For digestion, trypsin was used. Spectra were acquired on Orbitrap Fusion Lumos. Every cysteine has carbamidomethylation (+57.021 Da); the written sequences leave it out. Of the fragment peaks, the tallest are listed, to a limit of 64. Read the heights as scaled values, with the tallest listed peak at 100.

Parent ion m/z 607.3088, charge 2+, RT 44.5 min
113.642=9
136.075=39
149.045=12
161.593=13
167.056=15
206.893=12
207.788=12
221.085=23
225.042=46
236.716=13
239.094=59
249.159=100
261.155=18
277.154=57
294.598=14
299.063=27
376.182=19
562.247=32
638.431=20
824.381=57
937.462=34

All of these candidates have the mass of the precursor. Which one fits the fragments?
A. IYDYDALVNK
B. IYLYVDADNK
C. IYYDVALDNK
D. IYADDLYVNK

Choice B, IYLYVDADNK. Matched ions (b and y): 3 for A, 6 for B, 4 for C and 3 for D.

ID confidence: 99%
Annotated peaks:
136.075  immonium Y
249.159  a2
261.155  y2
277.154  b2
376.182  y3
562.247  y5
824.381  y7
937.462  y8